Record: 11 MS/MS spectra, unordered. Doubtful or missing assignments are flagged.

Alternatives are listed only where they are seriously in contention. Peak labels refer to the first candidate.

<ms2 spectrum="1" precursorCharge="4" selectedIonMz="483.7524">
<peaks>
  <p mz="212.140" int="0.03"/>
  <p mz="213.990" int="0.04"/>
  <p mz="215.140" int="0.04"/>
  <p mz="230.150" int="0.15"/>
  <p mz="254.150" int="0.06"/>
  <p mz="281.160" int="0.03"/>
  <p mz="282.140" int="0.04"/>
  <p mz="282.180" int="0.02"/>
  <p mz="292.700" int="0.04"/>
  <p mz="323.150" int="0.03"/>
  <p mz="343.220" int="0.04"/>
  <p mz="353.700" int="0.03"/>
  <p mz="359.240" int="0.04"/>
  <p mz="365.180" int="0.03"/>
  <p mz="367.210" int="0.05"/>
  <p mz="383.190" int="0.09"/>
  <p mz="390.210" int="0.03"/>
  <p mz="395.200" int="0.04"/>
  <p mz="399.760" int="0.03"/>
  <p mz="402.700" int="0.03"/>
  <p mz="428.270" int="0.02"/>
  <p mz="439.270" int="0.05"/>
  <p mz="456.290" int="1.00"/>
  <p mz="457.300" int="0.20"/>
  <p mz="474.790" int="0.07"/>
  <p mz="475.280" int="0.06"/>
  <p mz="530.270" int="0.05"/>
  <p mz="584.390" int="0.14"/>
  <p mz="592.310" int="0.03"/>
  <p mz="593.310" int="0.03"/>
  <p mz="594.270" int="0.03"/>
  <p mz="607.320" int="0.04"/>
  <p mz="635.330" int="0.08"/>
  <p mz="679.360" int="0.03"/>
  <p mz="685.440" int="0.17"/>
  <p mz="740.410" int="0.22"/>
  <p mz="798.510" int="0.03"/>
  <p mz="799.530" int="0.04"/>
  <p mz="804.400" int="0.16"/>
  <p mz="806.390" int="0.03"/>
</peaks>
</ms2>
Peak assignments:
- 390.210: y4
- 594.270: y6 +GM[Oxidation]
- 804.400: y8 +PI
- 402.700: y8++
- 635.330: b7
- 530.270: y6-CH4SO
- 740.410: y8-CH4SO
Candidate sequences:
- VNVHGGAVSLGHPIGM[Oxidation]SGAR [60%]

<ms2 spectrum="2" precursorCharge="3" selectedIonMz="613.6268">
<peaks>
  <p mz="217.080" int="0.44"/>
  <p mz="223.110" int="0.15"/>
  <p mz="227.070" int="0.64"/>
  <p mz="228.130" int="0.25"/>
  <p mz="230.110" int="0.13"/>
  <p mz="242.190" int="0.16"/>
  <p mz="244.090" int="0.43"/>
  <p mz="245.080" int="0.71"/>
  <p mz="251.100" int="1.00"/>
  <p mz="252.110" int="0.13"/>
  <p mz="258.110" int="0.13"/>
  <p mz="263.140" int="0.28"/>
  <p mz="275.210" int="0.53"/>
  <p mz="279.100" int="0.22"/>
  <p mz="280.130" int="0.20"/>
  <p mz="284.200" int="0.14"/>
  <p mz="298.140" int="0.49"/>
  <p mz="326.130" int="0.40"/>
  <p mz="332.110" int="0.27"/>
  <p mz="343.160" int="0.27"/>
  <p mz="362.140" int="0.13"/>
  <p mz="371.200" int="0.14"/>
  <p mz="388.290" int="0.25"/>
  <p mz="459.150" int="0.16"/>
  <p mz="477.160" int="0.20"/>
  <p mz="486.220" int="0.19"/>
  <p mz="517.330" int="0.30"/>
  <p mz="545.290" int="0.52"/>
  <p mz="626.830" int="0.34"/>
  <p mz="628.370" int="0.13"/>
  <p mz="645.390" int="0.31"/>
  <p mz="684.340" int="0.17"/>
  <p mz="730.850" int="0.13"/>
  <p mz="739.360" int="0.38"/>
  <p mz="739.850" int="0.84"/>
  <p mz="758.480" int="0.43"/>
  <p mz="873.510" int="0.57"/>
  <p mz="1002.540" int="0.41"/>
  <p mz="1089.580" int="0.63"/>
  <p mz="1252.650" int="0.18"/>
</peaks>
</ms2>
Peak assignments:
- 275.210: y2 +KK
- 388.290: y3 +I
- 517.330: y4 +E
- 645.390: y5 +Q
- 758.480: y6 +L
- 873.510: y7 +D
- 1002.540: y8 +E
- 1089.580: y9 +S
- 545.290: y9++
- 1252.650: y10 +Y
- 626.830: y10++
- 684.340: y11++ +D
- 245.080: b2 +ED
- 628.370: y5-NH3
- 739.360: y12-H2O++
- 739.850: y12-NH3++
- 227.070: b2-H2O
- 326.130: b3-H2O
- 217.080: a2
- 258.110: internal QE
- 279.100: internal DY
- 332.110: internal SED
- 343.160: internal DVQ
- 486.220: internal EDLQ
Candidate sequences:
- EDVQDYSEDLQEIKK [99%]
Intensity explained: 69%

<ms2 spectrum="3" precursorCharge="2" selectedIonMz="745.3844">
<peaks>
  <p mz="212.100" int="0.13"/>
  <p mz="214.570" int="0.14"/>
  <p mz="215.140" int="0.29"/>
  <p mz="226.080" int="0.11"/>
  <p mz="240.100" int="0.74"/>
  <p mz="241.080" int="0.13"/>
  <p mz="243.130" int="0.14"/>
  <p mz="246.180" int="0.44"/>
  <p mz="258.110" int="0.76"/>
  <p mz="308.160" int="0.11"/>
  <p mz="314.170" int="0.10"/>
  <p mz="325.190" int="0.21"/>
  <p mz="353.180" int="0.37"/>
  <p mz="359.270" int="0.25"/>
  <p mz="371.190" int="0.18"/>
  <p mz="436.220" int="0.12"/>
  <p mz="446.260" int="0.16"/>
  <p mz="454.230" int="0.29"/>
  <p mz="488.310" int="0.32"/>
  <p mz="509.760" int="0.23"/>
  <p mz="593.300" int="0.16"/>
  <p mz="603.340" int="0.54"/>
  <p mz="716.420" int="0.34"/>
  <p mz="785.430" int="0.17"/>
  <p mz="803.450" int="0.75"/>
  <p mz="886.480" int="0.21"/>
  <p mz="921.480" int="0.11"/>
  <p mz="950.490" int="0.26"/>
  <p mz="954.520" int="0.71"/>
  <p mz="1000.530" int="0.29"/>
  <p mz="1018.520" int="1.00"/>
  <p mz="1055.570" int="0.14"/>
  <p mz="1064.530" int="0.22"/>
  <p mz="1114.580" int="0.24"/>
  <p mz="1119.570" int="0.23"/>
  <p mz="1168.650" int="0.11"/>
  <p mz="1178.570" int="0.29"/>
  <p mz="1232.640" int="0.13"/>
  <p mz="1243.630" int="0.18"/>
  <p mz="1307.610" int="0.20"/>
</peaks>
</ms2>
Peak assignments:
- 446.260: y4
- 593.300: y5 +M[Oxidation]
- 921.480: y8 +SQL
- 1018.520: y9 +P
- 509.760: y9++
- 1119.570: y10 +T
- 1232.640: y11 +L
- 258.110: b2 +EQ
- 371.190: b3 +L
- 954.520: y9-CH4SO
- 1000.530: y9-H2O
- 1055.570: y10-CH4SO
- 1168.650: y11-CH4SO
- 240.100: b2-H2O
- 241.080: b2-NH3
- 353.180: b3-H2O
- 454.230: b4-H2O
- 215.140: internal LT
Candidate sequences:
- EQLTPSQLM[Oxidation]GLEK [99%]
Intensity explained: 53%

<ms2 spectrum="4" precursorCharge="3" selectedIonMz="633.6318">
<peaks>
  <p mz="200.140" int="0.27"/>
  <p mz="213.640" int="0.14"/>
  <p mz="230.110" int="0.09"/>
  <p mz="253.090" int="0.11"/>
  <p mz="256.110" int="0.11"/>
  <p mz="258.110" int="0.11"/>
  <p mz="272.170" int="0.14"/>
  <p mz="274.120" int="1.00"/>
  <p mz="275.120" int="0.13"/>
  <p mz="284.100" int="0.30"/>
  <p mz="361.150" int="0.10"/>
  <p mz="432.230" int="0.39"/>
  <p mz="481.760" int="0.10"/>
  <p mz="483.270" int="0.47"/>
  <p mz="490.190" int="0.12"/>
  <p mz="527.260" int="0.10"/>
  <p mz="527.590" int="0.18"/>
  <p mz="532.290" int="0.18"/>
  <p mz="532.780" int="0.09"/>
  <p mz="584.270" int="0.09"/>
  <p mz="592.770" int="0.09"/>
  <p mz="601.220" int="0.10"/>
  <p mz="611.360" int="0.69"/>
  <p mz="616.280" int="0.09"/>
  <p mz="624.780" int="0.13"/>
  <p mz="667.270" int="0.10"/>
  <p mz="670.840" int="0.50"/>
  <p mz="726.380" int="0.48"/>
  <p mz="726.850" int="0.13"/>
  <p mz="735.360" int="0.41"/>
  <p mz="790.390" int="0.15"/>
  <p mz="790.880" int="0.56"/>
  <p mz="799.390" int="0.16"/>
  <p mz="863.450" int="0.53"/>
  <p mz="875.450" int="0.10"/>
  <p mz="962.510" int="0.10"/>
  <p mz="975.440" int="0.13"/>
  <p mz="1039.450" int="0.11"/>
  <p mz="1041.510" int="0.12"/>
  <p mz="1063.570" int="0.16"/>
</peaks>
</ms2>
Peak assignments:
- 272.170: y2 +PR
- 483.270: y4 +PN
- 611.360: y5 +K
- 726.380: y6 +D
- 863.450: y7 +H
- 432.230: y7++
- 962.510: y8 +V
- 481.760: y8++
- 1063.570: y9 +T
- 532.290: y9++
- 670.840: y12++ +GGY
- 735.360: y13++ +E
- 799.390: y14++ +Q
- 726.850: y13-NH3++
- 790.390: y14-H2O++
- 790.880: y14-NH3++
- 284.100: b2-H2O
- 274.120: a2
- 258.110: internal QE
Candidate sequences:
- DWQEGGYTVHDKPNPR [99%]
Intensity explained: 72%

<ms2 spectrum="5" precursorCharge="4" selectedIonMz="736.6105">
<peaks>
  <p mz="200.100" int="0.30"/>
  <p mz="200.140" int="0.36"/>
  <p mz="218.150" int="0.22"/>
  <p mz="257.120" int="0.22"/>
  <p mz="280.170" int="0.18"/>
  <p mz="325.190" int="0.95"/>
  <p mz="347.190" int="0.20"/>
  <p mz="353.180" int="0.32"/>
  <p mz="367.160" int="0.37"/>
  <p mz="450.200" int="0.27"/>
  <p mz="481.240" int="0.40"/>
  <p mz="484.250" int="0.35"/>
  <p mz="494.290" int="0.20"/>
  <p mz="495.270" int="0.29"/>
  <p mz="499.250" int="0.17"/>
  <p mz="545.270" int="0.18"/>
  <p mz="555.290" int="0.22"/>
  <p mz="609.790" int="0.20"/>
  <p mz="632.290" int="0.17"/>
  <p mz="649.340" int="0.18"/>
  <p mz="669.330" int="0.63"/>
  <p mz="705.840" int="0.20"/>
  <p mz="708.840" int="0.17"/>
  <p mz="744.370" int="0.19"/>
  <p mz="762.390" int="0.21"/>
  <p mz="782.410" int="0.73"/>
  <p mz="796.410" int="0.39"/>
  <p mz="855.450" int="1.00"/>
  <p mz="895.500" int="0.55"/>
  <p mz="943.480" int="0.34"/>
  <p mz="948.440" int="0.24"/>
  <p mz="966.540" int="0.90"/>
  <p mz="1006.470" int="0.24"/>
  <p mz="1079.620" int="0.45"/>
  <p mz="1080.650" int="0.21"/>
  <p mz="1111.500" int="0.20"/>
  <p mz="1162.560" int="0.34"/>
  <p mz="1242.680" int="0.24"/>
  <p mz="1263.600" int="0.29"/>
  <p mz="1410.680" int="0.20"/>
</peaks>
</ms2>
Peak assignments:
- 218.150: y2 +AK
- 494.290: y4 +YL
- 762.390: y6 +HM
- 1006.470: y8 +ED
- 1162.560: y10 +GV
- 1263.600: y11 +T
- 1410.680: y12 +F
- 705.840: y12++
- 495.270: b4-NH3
- 649.340: b6-NH3
- 796.410: b7-NH3
- 943.480: b8-NH3
- 545.270: b9-H2O++
- 609.790: b10-H2O++
- 708.840: b12-H2O++
- 200.140: a2
Candidate sequences:
- QVQRPGFFM[Oxidation]EPTVFTGVEDHMYLAK [90%]
Intensity explained: 30%

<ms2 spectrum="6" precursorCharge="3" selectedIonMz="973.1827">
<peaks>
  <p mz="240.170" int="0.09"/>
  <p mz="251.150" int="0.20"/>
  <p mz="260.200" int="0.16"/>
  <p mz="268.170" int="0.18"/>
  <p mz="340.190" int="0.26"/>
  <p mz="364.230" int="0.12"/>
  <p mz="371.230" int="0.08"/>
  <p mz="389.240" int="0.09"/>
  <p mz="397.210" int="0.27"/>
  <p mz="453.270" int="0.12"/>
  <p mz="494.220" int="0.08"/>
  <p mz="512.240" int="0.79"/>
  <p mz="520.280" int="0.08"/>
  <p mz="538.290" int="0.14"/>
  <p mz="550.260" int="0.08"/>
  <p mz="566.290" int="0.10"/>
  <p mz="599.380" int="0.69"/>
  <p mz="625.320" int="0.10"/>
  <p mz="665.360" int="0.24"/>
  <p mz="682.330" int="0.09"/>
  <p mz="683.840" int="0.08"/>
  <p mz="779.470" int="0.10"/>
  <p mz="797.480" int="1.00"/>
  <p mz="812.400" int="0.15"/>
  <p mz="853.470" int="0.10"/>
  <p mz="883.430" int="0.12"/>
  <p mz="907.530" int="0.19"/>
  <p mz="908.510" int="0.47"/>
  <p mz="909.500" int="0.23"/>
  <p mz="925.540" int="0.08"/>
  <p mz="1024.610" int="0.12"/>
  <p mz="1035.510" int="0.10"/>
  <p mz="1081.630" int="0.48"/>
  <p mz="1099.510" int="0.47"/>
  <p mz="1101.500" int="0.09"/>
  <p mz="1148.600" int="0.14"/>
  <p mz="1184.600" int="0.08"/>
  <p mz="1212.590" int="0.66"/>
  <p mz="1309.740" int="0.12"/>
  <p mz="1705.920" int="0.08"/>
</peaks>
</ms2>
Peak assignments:
- 260.200: y2 +LK
- 389.240: y3 +E
- 599.380: y5 +PL
- 797.480: y7 +PT
- 925.540: y8 +Q
- 1024.610: y9 +V
- 1081.630: y10 +G
- 1309.740: y12 +DL
- 1705.920: y16
- 853.470: y16++
- 251.150: b2 +IH
- 364.230: b3 +I
- 566.290: b5 +SD
- 665.360: b6 +V
- 812.400: b7 +M[Oxidation]
- 883.430: b8 +A
- 1099.510: b10 +TD
- 550.260: b10++
- 1212.590: b11 +L
- 683.840: b13++ +PG
- 371.230: y3-H2O
- 779.470: y7-H2O
- 907.530: y8-H2O
- 908.510: y8-NH3
- 1035.510: b10-CH4SO
- 1148.600: b11-CH4SO
- 1184.600: a11
- 340.190: internal PLE
- 397.210: internal PGLE
- 453.270: internal PLEL
- 512.240: internal PGLED
- 538.290: internal PTPLE
- 625.320: internal PGLEDL
Candidate sequences:
- IHISDVM[Oxidation]ATDLPGLEDLGVQPTPLELK [99%]
Intensity explained: 90%

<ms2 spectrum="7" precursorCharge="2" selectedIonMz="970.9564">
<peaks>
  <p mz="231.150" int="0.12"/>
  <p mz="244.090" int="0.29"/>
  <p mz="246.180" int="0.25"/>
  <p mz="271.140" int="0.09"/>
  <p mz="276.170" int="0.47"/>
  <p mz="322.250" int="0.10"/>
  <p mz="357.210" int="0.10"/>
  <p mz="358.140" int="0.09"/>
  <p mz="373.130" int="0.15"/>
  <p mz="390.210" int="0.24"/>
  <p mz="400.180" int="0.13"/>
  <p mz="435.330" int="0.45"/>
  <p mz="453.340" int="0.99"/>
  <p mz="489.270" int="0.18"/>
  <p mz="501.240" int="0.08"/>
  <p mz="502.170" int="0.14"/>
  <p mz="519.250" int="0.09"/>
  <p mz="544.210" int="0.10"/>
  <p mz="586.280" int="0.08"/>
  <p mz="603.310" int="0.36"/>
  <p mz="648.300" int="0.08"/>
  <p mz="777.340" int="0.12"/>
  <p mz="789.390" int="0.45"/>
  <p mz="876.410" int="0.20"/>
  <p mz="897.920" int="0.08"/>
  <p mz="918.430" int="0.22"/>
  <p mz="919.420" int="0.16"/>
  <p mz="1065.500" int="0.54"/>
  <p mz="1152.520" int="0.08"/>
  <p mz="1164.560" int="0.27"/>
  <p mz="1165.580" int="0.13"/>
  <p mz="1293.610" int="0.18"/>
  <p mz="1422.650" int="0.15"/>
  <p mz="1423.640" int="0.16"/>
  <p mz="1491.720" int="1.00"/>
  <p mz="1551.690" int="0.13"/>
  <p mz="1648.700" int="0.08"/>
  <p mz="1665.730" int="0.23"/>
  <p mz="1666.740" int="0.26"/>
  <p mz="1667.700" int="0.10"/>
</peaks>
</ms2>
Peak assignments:
- 246.180: y2 +VK
- 489.270: y4 +NE
- 603.310: y5 +N
- 789.390: y6 +W
- 918.430: y7 +E
- 1065.500: y8 +F
- 1164.560: y9 +V
- 1293.610: y10 +E
- 1422.650: y11 +E
- 1551.690: y12 +E
- 1665.730: y13 +N
- 276.170: b2 +FK
- 390.210: b3 +N
- 519.250: b4 +E
- 648.300: b5 +E
- 777.340: b6 +E
- 876.410: b7 +V
- 1152.520: b9 +FE
- 357.210: y3-H2O
- 586.280: y5-NH3
- 1648.700: y13-NH3
- 501.240: b4-H2O
- 244.090: internal NE
- 544.210: internal EWNN
- 1666.740: y13 13C
Candidate sequences:
- FKNEEEVFEWNNEVK [99%]
Intensity explained: 57%

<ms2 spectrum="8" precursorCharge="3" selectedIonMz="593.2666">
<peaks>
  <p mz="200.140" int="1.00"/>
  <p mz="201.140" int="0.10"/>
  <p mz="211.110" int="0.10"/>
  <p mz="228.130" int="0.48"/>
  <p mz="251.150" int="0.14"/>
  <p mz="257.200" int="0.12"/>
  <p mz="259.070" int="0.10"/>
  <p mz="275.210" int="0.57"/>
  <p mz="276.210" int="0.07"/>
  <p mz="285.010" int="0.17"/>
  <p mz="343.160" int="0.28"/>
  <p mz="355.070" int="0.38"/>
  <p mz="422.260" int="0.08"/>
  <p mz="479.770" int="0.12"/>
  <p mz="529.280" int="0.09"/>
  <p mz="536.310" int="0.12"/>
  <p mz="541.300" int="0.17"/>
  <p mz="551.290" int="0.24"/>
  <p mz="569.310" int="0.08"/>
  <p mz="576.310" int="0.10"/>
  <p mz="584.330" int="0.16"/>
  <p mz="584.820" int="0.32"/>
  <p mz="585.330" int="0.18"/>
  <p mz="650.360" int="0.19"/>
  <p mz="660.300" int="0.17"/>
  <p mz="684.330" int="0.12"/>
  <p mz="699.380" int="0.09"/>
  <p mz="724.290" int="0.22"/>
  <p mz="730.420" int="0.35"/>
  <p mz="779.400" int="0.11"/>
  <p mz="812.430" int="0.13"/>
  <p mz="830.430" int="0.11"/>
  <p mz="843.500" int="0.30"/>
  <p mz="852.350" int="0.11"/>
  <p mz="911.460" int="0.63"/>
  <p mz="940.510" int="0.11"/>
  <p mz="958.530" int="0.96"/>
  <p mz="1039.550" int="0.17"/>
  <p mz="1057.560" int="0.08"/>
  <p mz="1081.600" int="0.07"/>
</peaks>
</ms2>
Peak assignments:
- 724.290: y6
- 852.350: y7 +Q
- 251.150: b2 +IH
- 551.290: b6
- 650.360: b7 +V
- 779.400: b8 +E
Candidate sequences:
- IHGGSVVEM[Oxidation]QGDEM[Oxidation]TR [90%]
Intensity explained: 11%

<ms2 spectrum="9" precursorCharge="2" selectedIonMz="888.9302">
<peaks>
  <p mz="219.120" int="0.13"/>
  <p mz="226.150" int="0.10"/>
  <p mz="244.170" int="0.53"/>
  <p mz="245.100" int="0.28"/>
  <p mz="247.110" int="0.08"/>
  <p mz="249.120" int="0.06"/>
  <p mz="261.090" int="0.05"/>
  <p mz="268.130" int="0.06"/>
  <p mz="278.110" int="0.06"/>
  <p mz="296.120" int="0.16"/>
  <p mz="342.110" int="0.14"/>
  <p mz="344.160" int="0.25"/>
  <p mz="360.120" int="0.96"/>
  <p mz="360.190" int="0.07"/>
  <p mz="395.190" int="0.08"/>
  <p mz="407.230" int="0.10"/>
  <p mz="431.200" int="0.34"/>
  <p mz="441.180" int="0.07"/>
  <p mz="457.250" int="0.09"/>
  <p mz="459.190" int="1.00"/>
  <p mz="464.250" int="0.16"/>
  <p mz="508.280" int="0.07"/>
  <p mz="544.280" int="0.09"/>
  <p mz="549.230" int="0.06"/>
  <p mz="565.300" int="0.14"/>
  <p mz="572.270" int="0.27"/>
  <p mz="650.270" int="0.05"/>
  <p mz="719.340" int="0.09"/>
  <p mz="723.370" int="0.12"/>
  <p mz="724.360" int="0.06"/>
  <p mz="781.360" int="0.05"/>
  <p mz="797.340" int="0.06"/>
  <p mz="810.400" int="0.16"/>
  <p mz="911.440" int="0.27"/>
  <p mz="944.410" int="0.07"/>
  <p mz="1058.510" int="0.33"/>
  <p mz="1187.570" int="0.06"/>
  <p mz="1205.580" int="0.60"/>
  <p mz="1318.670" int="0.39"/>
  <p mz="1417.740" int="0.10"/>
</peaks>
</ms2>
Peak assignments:
- 244.170: y2 +PK
- 407.230: y3 +Y
- 464.250: y4 +G
- 565.300: y5 +T
- 723.370: y7 +GT
- 810.400: y8 +S
- 911.440: y9 +T
- 1058.510: y10 +F
- 1205.580: y11 +F
- 1318.670: y12 +I
- 1417.740: y13 +V
- 360.120: b3 +DPM[Oxidation]
- 459.190: b4 +V
- 572.270: b5 +I
- 719.340: b6 +F
- 1187.570: y11-H2O
- 342.110: b3-H2O
- 395.190: b4-CH4SO
- 441.180: b4-H2O
- 508.280: b5-CH4SO
- 544.280: a5
- 247.110: internal M[Oxidation]V
- 457.250: internal PM[Oxidation]VI
Candidate sequences:
- DPM[Oxidation]VIFFTSGTTGYPK [99%]
Intensity explained: 76%

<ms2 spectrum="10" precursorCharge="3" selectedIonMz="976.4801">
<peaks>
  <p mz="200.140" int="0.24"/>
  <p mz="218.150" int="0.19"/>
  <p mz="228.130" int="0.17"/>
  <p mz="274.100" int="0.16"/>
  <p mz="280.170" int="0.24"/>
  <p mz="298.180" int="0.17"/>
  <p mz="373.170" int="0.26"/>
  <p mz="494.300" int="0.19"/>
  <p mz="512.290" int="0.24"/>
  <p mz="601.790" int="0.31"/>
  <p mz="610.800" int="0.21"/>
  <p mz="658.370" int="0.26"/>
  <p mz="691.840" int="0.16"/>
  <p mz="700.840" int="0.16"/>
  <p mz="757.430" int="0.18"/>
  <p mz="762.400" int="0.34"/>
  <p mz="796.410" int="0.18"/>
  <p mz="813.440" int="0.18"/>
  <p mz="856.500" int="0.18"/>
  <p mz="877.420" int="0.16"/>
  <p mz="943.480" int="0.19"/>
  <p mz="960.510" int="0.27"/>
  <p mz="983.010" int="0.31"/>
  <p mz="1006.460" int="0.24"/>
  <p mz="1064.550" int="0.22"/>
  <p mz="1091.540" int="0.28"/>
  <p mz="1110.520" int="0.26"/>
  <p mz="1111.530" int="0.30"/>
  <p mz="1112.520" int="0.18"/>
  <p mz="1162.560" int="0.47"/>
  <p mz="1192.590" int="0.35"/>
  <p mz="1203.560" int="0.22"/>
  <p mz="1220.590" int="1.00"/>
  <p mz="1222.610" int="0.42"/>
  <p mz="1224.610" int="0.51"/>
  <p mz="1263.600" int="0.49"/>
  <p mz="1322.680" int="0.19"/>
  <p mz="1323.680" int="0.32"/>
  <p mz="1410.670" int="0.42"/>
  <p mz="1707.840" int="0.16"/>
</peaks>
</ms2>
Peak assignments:
- 218.150: y2 +AK
- 494.300: y4 +YL
- 762.400: y6 +HM
- 877.420: y7 +D
- 1006.460: y8 +E
- 1162.560: y10 +GV
- 1263.600: y11 +T
- 1410.670: y12 +F
- 1707.840: y15 +PTV
- 228.130: b2 +QV
- 512.290: b4 +QR
- 813.440: b7 +PGF
- 960.510: b8 +F
- 1091.540: b9 +M
- 1220.590: b10 +E
- 610.800: b10++
- 796.410: b7-NH3
- 943.480: b8-NH3
- 1203.560: b10-NH3
- 601.790: b10-H2O++
- 700.840: b12-H2O++
- 200.140: a2
- 1192.590: a10
Candidate sequences:
- QVQRPGFFMEPTVFTGVEDHMYLAK [99%]
Intensity explained: 61%

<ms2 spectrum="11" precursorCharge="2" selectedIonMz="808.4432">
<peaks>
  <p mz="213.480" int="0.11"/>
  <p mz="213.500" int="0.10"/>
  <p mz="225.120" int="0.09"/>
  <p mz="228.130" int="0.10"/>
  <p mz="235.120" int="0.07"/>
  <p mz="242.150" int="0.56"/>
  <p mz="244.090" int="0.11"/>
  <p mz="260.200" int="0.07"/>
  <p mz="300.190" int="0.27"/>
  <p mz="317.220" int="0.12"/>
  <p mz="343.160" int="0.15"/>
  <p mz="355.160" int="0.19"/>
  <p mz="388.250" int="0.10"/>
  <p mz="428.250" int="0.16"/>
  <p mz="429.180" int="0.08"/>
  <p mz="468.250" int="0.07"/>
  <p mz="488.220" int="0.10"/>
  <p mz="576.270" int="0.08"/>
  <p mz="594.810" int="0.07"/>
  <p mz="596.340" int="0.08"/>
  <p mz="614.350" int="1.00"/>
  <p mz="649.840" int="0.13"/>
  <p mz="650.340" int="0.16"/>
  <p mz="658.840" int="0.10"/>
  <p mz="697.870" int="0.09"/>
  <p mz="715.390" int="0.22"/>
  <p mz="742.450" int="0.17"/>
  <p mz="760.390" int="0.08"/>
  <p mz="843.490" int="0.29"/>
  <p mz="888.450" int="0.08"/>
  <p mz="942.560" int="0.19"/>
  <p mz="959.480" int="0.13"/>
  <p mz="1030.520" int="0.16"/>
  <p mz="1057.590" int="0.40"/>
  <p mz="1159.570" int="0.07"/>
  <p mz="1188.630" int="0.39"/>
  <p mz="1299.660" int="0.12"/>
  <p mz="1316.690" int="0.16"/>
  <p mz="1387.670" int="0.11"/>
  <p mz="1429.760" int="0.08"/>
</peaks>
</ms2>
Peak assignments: no ion series assigned
Candidate sequences: not identified

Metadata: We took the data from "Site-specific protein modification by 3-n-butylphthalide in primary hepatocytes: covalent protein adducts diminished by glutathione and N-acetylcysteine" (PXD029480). Species sampled: Rattus norvegicus. Primary rat hepatocyte proteins digested and analysed by LC-MS/MS on a Q Exactive HF-X to identify 3-OH-NBP-modified Cys, Lys and Ser sites. Proteolytic enzyme: trypsin. Instrument | Q Exactive HF-X.